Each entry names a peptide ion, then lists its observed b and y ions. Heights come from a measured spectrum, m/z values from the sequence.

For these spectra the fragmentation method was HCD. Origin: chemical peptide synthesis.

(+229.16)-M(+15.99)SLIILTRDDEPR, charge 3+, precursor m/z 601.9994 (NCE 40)
175.1190 260 y1
272.1717 999 y2
377.2056 10 b1
394.1883 10 y6++
401.2143 120 y3
464.2376 30 b2
516.2413 70 y4
577.3217 40 b3
631.2682 40 y5
690.4058 40 b4
702.3919 20 b10++
714.3963 50 y12++
803.4898 10 b5

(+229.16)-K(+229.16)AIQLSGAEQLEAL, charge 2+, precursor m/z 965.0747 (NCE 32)
132.1019 50 y1
203.1390 50 y2
332.1816 10 y3
573.3243 10 y5
578.8763 180 b7++
587.4281 90 b1
614.3949 280 b8++
658.4652 70 b2
678.9162 589 b9++
742.9455 999 b10++
771.5493 100 b3
799.4875 260 b11++
864.0088 280 b12++
899.6078 110 b4
1012.6919 80 b5
1099.7240 50 b6
1156.7454 40 b7
1227.7825 50 b8
1356.8251 70 b9
1484.8837 20 b10

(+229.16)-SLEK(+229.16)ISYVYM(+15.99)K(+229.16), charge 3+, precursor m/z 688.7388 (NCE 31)
317.2022 90 b1
343.6909 40 y3++
376.2757 220 y1
393.2251 20 y4++
430.2863 60 b2
458.7970 200 b4++
515.3391 380 b5++
523.3112 100 y2
558.8551 500 b6++
640.3867 709 b7++
686.3745 300 y3
689.9210 999 b8++
753.4437 100 y8++
771.4526 310 b9++
785.4429 140 y4
817.9650 50 y9++
844.9703 60 b10++
874.5071 50 y10++
948.5062 120 y5
1029.6709 50 b5
1035.5382 120 y6
1116.7029 30 b6
1148.6223 40 y7
1279.7662 40 b7
1378.8346 60 b8
1541.8979 20 b9

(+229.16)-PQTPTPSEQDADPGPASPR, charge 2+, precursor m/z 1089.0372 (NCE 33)
272.1717 20 y2
359.2037 10 y3
455.2816 70 b2
556.3292 150 b3
681.3679 999 y7
754.4297 60 b5
867.4319 40 y9
1310.6426 30 b10
1496.7067 130 b12
1621.7452 20 y16

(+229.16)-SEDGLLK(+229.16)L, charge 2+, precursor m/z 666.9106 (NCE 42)
317.2022 190 b1
446.2448 260 b2
489.3598 400 y2
561.2718 999 b3
601.3633 100 b7++
602.4438 250 y3
618.2932 500 b4
715.5280 60 y4
731.3773 729 b5
772.5494 549 y5
844.4614 370 b6
887.5764 110 y6
1016.6190 120 y7

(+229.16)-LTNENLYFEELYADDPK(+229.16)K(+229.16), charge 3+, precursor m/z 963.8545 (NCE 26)
343.2543 20 b1
376.2757 30 y1
415.7968 999 y3++
444.3019 10 b2
473.3103 280 y4++
530.8238 20 y5++
566.3423 20 y6++
647.8740 30 y7++
687.3875 30 b4
704.4160 40 y8++
768.9373 30 y9++
801.4304 20 b5
830.5864 70 y3
914.5145 50 b6
945.6133 30 y4
988.5245 30 y12++
1060.6403 30 y5
1077.5778 50 b7
1102.0880 10 y14++
1131.6774 30 y6
1224.6462 20 b8
1274.1545 20 y17++
1294.7407 30 y7

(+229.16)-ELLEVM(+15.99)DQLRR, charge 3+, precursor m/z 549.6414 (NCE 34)
175.1190 294 y1
222.6557 20 y3++
286.6850 999 y4++
331.2201 39 y2
344.1985 98 y5++
359.2128 98 b1
444.3041 39 y3
467.2504 157 y7++
472.2969 215 b2
585.3809 294 b3
714.4235 705 b4
736.9026 78 b10++
813.4919 137 b5
1075.5543 20 b7

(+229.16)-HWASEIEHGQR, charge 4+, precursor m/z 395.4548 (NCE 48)
175.1190 470 y1
184.1182 90 b1++
249.1326 130 y4++
277.1579 150 b2++
303.1775 60 y2
312.6764 60 b3++
356.1924 40 b4++
360.1990 519 y3
367.2291 999 b1
370.1959 10 y6++
497.2579 280 y4
553.3084 80 b2
624.3455 60 b3
626.3005 110 y5
711.3776 30 b4
739.3846 40 y6
840.4202 20 b5

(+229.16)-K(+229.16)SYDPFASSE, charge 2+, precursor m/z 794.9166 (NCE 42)
148.0604 999 y1
235.0925 999 y2
322.1245 100 y3
525.3052 900 b5++
587.4281 500 b1
598.8394 500 b6++
634.3580 100 b7++
674.4601 300 b2
837.5234 100 b3
952.5504 900 b4

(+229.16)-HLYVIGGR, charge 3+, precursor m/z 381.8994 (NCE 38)
175.1190 360 y1
184.1182 80 b1++
232.1404 30 y2
240.6602 30 b2++
289.1619 370 y3
322.1919 20 b3++
367.2291 999 b1
402.2459 529 y4
480.3132 569 b2
485.2896 20 b7++
501.3144 230 y5
643.3765 170 b3
664.3777 70 y6
742.4449 10 b4

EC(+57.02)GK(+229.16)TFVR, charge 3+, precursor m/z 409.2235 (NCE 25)
175.1190 250 y1
211.1315 20 y3++
261.6554 30 y4++
274.1874 260 y2
290.0805 30 b2
403.2074 30 b5++
421.2558 280 y3
440.2843 120 y5++
468.7950 999 y6++
522.3035 500 y4
548.8104 180 y7++
704.3599 30 b4

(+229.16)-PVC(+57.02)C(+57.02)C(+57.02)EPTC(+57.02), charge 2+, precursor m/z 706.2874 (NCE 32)
179.0485 509 y1
280.0962 330 y2
377.1489 959 y3
426.2914 220 b2
506.1915 20 y4
586.3220 160 b3
746.3527 170 b4
906.3834 210 b5
1035.4259 999 b6
1132.4786 20 b7
1233.5264 70 b8

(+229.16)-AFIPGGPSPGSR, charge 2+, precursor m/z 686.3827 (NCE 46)
175.1190 200 y1
262.1510 20 y2
301.2073 999 b1
319.1725 10 y3
416.2252 170 y4
448.2757 869 b2
503.2572 20 y5
561.3598 330 b3
600.3100 50 y6
657.3315 40 y7
714.3529 60 y8
715.4340 40 b5
772.4555 100 b6
811.4057 290 y9
924.4897 40 y10
1071.5582 40 y11
1197.6465 20 b11

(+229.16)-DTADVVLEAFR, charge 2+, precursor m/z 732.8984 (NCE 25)
175.1190 490 y1
345.1971 470 b1
393.2245 699 y3
446.2448 120 b2
517.2819 120 b3
632.3089 999 b4
731.3773 220 b5
830.4457 280 b6
833.4880 789 y7
1072.5724 360 b8
1120.5997 310 y10